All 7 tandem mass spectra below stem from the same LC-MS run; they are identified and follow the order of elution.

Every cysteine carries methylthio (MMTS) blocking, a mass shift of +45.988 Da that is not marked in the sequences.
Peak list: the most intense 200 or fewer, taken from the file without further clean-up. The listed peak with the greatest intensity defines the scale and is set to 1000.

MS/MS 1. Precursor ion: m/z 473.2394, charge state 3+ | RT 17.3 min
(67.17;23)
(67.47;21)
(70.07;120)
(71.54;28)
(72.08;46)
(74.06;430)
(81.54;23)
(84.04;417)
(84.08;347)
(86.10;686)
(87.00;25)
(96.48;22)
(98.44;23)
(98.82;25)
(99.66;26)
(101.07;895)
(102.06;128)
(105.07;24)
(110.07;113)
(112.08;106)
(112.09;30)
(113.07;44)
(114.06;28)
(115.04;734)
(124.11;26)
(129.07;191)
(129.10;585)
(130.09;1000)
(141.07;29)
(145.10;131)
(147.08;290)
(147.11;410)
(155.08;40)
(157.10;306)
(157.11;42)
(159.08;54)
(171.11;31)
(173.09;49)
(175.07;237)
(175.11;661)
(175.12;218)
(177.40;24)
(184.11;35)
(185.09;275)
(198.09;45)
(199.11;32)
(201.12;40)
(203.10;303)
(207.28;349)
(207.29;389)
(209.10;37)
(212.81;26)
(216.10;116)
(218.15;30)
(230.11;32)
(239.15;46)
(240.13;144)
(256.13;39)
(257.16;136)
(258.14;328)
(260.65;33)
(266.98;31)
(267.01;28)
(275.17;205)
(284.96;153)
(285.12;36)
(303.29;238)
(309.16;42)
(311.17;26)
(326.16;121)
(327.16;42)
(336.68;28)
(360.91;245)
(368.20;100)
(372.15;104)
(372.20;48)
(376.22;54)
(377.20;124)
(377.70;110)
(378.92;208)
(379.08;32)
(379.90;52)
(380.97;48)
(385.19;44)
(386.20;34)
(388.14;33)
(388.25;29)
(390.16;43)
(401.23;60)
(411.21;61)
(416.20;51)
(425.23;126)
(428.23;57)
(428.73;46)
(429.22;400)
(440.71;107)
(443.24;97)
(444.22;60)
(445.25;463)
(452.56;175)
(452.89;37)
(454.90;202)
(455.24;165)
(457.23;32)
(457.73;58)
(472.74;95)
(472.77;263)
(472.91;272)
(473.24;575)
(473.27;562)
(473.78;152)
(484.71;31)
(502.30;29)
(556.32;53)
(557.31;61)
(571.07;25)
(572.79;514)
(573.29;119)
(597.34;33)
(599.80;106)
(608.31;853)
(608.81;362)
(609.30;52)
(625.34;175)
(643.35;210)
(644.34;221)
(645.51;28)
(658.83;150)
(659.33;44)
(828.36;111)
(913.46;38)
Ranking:
#1 TTAGGNREENIQK (confidence 99%)
Theoretical neutral mass: 1416.6957 Da
Precursor error: +0.5 ppm
Bonds covered: 7 of 12
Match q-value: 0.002
Observed mass: 1416.696 Da
Ion assignments: 147.11 is y(1); 74.06 is y(1)++; 275.17 is y(2); 388.25 is y(3); 502.30 is y(4); 572.79 is y(10)++; 608.31 is y(11)++; 658.83 is y(12)++; 203.10 is b(2); 129.10 is y(1)-H2O; 130.09 is y(1)-NH3; 257.16 is y(2)-H2O; 258.14 is y(2)-NH3; 599.80 is y(11)-NH3++; 185.09 is b(2)-H2O; 256.13 is b(3)-H2O; 175.11 is a(2); 473.24 is precursor+++; 230.11 is TAG internal; 385.19 is GGNR internal; 84.04 is immonium E-H2O; 84.08 is immonium K-NH3; 86.10 is immonium L/I; 101.07 is immonium Q; 102.06 is immonium E; 112.09 is immonium R-NH3; 573.29 is y(10)++ isotope; 608.81 is y(11)++ isotope; 659.33 is y(12)++ isotope

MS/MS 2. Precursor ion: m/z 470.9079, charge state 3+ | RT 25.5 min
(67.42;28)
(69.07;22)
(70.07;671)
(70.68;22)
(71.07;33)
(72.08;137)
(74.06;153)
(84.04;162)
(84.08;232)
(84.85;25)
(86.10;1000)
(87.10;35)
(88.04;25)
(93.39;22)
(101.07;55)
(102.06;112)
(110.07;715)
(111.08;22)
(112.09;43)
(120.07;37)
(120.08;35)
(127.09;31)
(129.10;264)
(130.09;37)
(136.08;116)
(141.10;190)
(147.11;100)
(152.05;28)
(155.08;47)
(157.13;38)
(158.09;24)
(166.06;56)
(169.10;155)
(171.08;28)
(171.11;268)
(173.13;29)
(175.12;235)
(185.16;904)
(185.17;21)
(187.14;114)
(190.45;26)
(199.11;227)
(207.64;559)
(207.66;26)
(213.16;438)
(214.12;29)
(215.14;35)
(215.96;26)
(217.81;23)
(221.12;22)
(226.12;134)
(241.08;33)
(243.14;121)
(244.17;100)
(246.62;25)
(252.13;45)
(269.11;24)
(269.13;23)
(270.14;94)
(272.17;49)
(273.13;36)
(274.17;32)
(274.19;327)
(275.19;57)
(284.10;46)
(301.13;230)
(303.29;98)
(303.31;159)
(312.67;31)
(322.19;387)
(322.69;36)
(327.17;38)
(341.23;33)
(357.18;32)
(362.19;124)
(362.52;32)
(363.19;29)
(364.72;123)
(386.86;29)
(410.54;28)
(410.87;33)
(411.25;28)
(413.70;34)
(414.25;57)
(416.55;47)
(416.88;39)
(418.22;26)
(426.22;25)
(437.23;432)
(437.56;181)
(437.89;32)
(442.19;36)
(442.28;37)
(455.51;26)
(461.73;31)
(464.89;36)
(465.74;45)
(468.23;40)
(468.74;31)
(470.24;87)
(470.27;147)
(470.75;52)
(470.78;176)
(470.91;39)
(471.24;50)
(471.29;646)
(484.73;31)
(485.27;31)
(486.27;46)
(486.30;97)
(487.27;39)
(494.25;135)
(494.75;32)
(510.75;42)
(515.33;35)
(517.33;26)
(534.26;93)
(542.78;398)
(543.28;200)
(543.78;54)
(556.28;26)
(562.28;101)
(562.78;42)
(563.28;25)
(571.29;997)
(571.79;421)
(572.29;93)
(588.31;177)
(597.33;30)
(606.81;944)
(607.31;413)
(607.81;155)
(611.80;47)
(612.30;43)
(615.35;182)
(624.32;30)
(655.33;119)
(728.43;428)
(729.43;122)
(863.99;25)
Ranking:
#1 TPAGPGTADSQRPR (confidence 99%)
Theoretical neutral mass: 1409.7011 Da
Precursor error: +0.5 ppm
Bonds covered: 9 of 13
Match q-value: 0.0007
Observed mass: 1409.702 Da
Ion assignments: 175.12 is y(1); 272.17 is y(2); 322.19 is y(5)++; 465.74 is y(8)++; 494.25 is y(9)++; 542.78 is y(10)++; 571.29 is y(11)++; 606.81 is y(12)++; 655.33 is y(13)++; 437.23 is y(13)+++; 199.11 is b(2); 270.14 is b(3); 327.17 is b(4); 158.09 is y(1)-NH3; 411.25 is y(3)-NH3; 534.26 is y(10)-NH3++; 562.28 is y(11)-H2O++; 252.13 is b(3)-H2O; 74.06 is a(1); 171.11 is a(2); 470.91 is precursor+++; 226.12 is PAG internal; 442.19 is PGTAD internal; 70.07 is immonium P; 84.04 is immonium Q-NH3; 88.04 is immonium D; 101.07 is immonium Q; 112.09 is immonium R-NH3; 71.07 is immonium P isotope; 322.69 is y(5)++ isotope; 437.56 is y(13)+++ isotope; 437.89 is y(13)+++ 2nd isotope; 471.24 is precursor+++ isotope; 494.75 is y(9)++ isotope; 543.28 is y(10)++ isotope; 543.78 is y(10)++ 2nd isotope; 562.78 is y(11)-H2O++ isotope; 563.28 is y(11)-H2O++ 2nd isotope; 571.79 is y(11)++ isotope; 572.29 is y(11)++ 2nd isotope; 607.31 is y(12)++ isotope; 607.81 is y(12)++ 2nd isotope

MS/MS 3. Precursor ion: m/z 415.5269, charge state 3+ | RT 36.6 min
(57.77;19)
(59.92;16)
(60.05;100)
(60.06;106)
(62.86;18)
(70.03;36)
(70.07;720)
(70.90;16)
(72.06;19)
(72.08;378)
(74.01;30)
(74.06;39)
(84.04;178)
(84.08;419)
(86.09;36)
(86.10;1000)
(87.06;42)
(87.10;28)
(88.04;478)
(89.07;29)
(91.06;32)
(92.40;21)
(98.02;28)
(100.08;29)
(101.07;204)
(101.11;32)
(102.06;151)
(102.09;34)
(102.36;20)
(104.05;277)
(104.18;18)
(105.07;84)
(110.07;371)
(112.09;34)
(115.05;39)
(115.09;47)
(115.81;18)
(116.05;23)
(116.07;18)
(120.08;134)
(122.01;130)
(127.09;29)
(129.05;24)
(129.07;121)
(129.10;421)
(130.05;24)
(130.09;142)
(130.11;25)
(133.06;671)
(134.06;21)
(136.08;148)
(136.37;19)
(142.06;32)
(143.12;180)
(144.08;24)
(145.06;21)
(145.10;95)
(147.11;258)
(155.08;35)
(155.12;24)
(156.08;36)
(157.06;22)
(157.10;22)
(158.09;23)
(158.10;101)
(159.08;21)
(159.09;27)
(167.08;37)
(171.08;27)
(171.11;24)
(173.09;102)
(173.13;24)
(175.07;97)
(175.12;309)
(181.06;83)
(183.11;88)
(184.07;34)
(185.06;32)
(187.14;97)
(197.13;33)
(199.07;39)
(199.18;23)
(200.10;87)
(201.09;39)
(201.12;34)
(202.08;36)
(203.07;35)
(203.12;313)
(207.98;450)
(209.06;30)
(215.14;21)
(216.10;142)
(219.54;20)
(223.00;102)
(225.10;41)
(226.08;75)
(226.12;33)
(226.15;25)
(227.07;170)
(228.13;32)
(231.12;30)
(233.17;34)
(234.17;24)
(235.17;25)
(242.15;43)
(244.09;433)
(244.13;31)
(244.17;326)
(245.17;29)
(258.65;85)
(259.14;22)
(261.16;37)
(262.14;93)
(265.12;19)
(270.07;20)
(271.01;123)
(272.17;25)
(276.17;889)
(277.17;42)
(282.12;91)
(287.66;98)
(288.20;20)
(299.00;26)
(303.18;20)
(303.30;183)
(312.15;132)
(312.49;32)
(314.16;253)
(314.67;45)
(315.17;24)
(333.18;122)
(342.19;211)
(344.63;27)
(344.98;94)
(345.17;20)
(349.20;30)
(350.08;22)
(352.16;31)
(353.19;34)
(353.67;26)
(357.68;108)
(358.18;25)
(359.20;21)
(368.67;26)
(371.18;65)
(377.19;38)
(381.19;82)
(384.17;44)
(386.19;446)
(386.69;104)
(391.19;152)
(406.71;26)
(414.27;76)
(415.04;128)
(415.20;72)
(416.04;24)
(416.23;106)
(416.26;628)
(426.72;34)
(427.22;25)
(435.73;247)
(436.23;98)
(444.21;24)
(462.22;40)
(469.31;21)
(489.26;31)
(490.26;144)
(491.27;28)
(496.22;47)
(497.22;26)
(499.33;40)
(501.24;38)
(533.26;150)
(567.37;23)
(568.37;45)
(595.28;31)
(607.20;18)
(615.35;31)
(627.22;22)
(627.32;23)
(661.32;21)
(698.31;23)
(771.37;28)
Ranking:
#1 DQMVGSHVDTR (confidence 99%)
Theoretical neutral mass: 1243.5615 Da
Precursor error: -2.1 ppm
Bonds covered: 9 of 10
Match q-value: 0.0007
Observed mass: 1243.559 Da
Ion assignments: 175.12 is y(1); 276.17 is y(2); 391.19 is y(3); 490.26 is y(4); 627.32 is y(5); 314.16 is y(5)++; 357.68 is y(6)++; 771.37 is y(7); 386.19 is y(7)++; 435.73 is y(8)++; 501.24 is y(9)++; 244.09 is b(2); 158.09 is y(1)-NH3; 259.14 is y(2)-NH3; 377.19 is y(7)-H2O++; 426.72 is y(8)-H2O++; 226.08 is b(2)-H2O; 227.07 is b(2)-NH3; 88.04 is a(1); 216.10 is a(2); 226.12 is VGS-H2O internal; 244.13 is VGS internal; 282.12 is GSH internal; 352.16 is HVD internal; 381.19 is VGSH internal; 60.05 is immonium S; 72.08 is immonium V; 74.06 is immonium T; 84.04 is immonium Q-NH3; 101.07 is immonium Q; 104.05 is immonium M; 110.07 is immonium H; 112.09 is immonium R-NH3; 277.17 is y(2) isotope; 314.67 is y(5)++ isotope; 315.17 is y(5)++ 2nd isotope; 358.18 is y(6)++ isotope; 386.69 is y(7)++ isotope; 427.22 is y(8)-H2O++ isotope; 436.23 is y(8)++ isotope; 491.27 is y(4) isotope

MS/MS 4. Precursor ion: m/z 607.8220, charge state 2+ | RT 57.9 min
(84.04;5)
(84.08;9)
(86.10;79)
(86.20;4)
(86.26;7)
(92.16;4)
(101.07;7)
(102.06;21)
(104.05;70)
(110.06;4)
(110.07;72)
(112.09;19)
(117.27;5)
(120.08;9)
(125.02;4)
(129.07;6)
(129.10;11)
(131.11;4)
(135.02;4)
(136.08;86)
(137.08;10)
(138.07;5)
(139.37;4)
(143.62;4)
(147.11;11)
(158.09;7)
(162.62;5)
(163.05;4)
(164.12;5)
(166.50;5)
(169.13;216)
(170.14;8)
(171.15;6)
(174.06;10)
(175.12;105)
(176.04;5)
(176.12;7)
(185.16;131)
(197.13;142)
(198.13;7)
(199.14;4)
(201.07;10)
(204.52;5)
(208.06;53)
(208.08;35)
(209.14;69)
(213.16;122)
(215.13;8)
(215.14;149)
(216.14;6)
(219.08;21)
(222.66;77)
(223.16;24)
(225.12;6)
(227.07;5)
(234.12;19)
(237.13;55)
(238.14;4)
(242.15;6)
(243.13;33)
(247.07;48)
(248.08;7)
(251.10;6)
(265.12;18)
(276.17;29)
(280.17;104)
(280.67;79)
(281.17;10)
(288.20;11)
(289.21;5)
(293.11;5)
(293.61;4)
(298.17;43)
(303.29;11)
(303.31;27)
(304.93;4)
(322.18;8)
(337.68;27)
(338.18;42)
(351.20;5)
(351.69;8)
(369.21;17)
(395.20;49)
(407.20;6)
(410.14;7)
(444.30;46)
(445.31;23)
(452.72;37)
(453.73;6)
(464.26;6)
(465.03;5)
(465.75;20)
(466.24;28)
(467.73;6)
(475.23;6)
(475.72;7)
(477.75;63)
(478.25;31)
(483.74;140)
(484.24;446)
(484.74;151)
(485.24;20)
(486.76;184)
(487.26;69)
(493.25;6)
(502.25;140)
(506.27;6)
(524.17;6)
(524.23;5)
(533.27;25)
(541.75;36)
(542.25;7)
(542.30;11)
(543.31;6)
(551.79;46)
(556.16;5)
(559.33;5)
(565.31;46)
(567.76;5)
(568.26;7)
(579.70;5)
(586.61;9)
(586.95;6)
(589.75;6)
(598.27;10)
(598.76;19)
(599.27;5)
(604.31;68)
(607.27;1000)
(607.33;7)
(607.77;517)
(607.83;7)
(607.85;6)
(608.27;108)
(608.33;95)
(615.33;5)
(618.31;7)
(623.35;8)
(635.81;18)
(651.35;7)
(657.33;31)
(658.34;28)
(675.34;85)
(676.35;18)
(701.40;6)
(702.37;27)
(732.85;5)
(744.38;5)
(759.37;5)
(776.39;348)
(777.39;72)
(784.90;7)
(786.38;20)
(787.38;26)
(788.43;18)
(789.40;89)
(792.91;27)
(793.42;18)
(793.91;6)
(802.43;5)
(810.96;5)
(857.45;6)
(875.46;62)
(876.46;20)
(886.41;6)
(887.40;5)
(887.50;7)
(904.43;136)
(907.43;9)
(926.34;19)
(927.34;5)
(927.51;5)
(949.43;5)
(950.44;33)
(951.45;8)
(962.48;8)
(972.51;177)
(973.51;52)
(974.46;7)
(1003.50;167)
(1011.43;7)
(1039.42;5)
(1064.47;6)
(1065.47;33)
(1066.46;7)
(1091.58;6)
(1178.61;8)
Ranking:
#1 EIPVTAAQETR (confidence 99%)
Theoretical neutral mass: 1213.6303 Da
Precursor error: -0.7 ppm
Bonds covered: 8 of 10
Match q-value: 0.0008
Observed mass: 1213.629 Da
Ion assignments: 175.12 is y(1); 276.17 is y(2); 533.27 is y(4); 604.31 is y(5); 675.34 is y(6); 776.39 is y(7); 875.46 is y(8); 972.51 is y(9); 486.76 is y(9)++; 243.13 is b(2); 158.09 is y(1)-NH3; 657.33 is y(6)-H2O; 857.45 is y(8)-H2O; 477.75 is y(9)-H2O++; 225.12 is b(2)-H2O; 322.18 is b(3)-H2O; 102.06 is a(1); 215.14 is a(2); 298.17 is PVT internal; 369.21 is PVTA internal; 84.04 is immonium E-H2O; 86.10 is immonium L/I; 101.07 is immonium Q; 112.09 is immonium R-NH3; 176.12 is y(1) isotope; 216.14 is a(2) isotope; 478.25 is y(9)-H2O++ isotope; 487.26 is y(9)++ isotope; 676.35 is y(6) isotope; 777.39 is y(7) isotope; 876.46 is y(8) isotope; 973.51 is y(9) isotope
Probably co-isolated: LVVDSHVQYR/2 at m/z 608.33, with 213.16 is b(2); 338.18 is y(2); 466.24 is y(3); 565.31 is y(4); 651.35 is b(6); 702.37 is y(5); 789.40 is y(6); 904.43 is y(7); 1003.50 is y(8)

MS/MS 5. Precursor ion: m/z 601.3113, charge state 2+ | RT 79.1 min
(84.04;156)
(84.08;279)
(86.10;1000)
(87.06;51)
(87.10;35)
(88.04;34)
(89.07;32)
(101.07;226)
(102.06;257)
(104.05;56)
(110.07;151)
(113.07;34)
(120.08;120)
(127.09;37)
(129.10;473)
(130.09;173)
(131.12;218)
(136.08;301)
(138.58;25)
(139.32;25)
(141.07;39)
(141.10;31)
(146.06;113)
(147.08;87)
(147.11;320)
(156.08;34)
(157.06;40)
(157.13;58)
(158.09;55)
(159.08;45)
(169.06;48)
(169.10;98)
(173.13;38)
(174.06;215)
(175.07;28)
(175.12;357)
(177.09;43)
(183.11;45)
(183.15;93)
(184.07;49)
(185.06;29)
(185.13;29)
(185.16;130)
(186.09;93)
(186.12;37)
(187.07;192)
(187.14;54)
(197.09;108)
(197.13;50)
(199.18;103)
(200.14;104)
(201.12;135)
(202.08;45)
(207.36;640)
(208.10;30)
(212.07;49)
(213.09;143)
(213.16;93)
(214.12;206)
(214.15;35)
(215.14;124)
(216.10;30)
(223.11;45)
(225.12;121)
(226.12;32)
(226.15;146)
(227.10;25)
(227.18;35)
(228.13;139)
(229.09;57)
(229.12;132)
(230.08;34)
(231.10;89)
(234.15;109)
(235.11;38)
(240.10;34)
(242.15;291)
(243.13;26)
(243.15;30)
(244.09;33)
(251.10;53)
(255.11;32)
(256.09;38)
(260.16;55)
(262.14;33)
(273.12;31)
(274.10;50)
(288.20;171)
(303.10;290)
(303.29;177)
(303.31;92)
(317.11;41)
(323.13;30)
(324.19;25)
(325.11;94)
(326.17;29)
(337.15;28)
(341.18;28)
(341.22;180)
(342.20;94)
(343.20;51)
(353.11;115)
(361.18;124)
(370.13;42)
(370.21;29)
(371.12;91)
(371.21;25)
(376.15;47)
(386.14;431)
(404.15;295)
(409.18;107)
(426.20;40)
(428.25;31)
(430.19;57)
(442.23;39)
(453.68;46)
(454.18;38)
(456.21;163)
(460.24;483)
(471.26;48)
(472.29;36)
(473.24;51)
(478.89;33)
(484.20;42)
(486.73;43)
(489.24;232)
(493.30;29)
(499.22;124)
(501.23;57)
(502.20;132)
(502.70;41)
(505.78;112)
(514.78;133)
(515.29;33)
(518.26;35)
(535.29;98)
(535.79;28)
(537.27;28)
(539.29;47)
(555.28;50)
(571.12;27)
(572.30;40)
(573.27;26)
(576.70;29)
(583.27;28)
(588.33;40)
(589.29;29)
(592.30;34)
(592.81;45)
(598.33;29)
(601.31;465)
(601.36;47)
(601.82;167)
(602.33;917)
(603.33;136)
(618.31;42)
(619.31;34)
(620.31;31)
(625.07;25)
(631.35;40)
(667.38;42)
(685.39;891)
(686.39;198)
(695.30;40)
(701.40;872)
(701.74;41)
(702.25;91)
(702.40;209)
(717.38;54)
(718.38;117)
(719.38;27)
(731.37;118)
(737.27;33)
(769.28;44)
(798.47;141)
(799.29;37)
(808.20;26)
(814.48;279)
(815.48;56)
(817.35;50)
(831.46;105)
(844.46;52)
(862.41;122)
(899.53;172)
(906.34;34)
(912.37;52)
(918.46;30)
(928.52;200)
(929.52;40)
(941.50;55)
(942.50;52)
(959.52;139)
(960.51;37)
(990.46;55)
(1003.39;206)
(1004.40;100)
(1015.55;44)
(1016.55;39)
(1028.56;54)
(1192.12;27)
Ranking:
#1 [Acetyl]-METLPKPSEK (confidence 99%)
Theoretical neutral mass: 1200.6060 Da
Precursor error: +1.7 ppm
Bonds covered: 7 of 9
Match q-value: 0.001
Observed mass: 1200.608 Da
Ion assignments: 147.11 is y(1); 460.24 is y(4); 588.33 is y(5); 685.39 is y(6); 343.20 is y(6)++; 798.47 is y(7); 899.53 is y(8); 1028.56 is y(9); 514.78 is y(9)++; 174.06 is b(1); 303.10 is b(2); 404.15 is b(3); 129.10 is y(1)-H2O; 130.09 is y(1)-NH3; 442.23 is y(4)-H2O; 667.38 is y(6)-H2O; 505.78 is y(9)-H2O++; 386.14 is b(3)-H2O; 499.22 is b(4)-H2O; 146.06 is a(1); 376.15 is a(3); 592.30 is precursor-H2O++; 539.29 is PKPSE internal; 84.04 is immonium E-H2O; 84.08 is immonium K-NH3; 86.10 is immonium L/I; 102.06 is immonium E; 104.05 is immonium M; 87.10 is immonium L/I isotope; 515.29 is y(9)++ isotope; 592.81 is precursor-H2O++ isotope; 686.39 is y(6) isotope

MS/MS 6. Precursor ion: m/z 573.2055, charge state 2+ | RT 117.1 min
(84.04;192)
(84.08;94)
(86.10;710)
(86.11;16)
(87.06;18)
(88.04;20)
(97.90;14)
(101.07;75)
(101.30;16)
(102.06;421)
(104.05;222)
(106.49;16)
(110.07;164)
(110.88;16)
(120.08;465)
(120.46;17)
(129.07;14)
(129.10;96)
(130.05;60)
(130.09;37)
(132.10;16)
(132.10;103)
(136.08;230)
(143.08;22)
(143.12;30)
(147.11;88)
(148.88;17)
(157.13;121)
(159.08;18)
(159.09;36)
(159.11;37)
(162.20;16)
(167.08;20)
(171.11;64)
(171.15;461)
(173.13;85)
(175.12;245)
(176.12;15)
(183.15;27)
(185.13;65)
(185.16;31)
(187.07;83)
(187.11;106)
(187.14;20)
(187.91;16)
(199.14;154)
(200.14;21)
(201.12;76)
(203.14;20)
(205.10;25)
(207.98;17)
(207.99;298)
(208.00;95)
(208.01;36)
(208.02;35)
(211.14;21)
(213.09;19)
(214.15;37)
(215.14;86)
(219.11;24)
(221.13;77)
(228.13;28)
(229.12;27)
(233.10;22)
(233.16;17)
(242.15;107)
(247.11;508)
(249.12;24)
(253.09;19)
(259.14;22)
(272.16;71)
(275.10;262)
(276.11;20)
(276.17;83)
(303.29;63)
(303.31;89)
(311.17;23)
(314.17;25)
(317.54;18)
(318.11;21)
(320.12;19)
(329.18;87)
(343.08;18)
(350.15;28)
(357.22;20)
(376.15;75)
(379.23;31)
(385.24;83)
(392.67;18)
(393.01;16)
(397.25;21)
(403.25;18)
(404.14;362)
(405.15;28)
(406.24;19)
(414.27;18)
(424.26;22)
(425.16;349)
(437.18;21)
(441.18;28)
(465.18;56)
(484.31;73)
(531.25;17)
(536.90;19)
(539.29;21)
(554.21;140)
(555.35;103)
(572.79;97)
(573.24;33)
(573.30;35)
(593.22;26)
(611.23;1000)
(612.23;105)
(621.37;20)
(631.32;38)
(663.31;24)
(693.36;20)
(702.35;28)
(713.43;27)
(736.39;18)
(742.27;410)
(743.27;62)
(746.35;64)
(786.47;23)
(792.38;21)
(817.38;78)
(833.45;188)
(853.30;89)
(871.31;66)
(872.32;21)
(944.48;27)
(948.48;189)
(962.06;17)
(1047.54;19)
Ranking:
#1 [Gln->pyro-Glu]-QYEMGECTR (confidence 99%)
Theoretical neutral mass: 1144.3988 Da
Precursor error: -2.0 ppm
Bonds covered: 7 of 8
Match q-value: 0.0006
Observed mass: 1144.396 Da
Ion assignments: 175.12 is y(1); 276.17 is y(2); 425.16 is y(3); 554.21 is y(4); 611.23 is y(5); 742.27 is y(6); 871.31 is y(7); 275.10 is b(2); 404.14 is b(3); 259.14 is y(2)-NH3; 593.22 is y(5)-H2O; 853.30 is y(7)-H2O; 84.04 is a(1); 247.11 is a(2); 376.15 is a(3); 318.11 is EMG internal; 101.07 is immonium Q; 102.06 is immonium E; 104.05 is immonium M; 136.08 is immonium Y; 176.12 is y(1) isotope; 276.11 is b(2) isotope; 405.15 is b(3) isotope; 612.23 is y(5) isotope; 743.27 is y(6) isotope

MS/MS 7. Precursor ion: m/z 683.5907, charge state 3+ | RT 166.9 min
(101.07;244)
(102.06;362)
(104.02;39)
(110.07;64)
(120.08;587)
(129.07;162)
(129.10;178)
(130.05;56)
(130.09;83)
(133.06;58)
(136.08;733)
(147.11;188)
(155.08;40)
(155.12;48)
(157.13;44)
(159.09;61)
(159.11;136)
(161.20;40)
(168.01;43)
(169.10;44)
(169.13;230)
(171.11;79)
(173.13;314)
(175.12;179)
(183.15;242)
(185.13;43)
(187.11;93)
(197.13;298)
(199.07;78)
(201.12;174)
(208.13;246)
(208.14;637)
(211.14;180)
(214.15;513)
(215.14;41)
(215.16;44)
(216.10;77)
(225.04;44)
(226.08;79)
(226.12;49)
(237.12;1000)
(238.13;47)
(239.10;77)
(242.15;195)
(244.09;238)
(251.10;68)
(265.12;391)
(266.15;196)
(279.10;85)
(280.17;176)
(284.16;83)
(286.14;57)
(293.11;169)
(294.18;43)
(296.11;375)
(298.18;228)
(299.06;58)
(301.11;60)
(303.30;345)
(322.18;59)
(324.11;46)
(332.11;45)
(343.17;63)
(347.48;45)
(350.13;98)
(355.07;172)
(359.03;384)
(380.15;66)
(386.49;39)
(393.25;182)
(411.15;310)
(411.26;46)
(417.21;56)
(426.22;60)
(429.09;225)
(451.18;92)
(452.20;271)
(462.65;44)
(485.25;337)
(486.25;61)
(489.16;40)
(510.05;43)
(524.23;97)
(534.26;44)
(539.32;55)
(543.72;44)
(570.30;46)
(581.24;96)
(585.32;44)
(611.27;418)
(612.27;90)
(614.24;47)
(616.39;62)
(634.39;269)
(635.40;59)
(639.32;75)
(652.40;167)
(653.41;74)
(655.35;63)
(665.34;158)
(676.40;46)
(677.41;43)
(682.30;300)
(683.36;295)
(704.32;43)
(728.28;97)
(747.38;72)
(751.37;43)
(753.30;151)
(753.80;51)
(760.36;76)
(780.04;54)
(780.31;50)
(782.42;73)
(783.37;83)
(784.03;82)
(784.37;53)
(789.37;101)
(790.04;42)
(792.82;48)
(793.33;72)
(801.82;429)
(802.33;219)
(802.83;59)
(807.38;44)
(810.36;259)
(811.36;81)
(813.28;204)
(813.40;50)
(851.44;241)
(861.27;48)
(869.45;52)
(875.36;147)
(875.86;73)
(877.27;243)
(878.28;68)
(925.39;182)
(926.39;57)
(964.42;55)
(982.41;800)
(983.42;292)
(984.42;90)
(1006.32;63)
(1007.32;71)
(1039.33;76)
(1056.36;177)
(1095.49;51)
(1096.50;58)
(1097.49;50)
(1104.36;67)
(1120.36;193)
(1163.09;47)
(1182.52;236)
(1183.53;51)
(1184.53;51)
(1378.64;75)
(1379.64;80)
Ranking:
#1 TYADYESVNECM[Oxidation]EGVCK (confidence 90%)
Theoretical neutral mass: 2047.7342 Da
Precursor error: +7.9 ppm
Bonds covered: 11 of 16
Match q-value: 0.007
Observed mass: 2047.750 Da
Ion assignments: 147.11 is y(1); 296.11 is y(2); 452.20 is y(4); 581.24 is y(5); 728.28 is y(6); 877.27 is y(7); 1006.32 is y(8); 1120.36 is y(9); 265.12 is b(2); 451.18 is b(4); 614.24 is b(5); 129.10 is y(1)-H2O; 130.09 is y(1)-NH3; 813.28 is y(7)-CH4SO; 1056.36 is y(9)-CH4SO; 237.12 is a(2); 286.14 is EGV internal; 350.13 is YAD internal; 380.15 is YES internal; 102.06 is immonium E; 136.08 is immonium Y; 238.13 is a(2) isotope; 878.28 is y(7) isotope; 1007.32 is y(8) isotope

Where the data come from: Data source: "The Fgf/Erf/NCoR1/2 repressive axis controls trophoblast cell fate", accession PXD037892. The sample was prepared from Mus musculus. The study asks how Fgf/Erk signalling inhibition in mouse trophoblast stem cells turns the repressor Erf into a partner of the NCoR1/2 co-repressor complex to drive differentiation. Flag-tagged Erf or Tbl1x was pulled down from nuclear extracts of PD0325901-treated cells and interactors were identified by mass spectrometry. These two runs are Tbl1x-3xFlag pull-downs after PD treatment. Anti-FLAG M2 co-immunoprecipitation from nuclear extracts of Tbl1x-3xFlag trophoblast stem cells; on-bead trypsin/LysC digestion; nano RSLC coupled to Orbitrap Fusion Lumos or Q Exactive HF. Conditions of this sample: strain: TSGFP trophoblast stem cell line; material: trophoblast stem cells; genotype: Tbl1x-3xFlag overexpression; treatment: PD0325901; dose: 3 µM; extract: anti-FLAG co-immunoprecipitation of nuclear extract, on-bead digest; method: Q Exactive HF. Digestion of the proteins employed trypsin. Fragmented using HCD.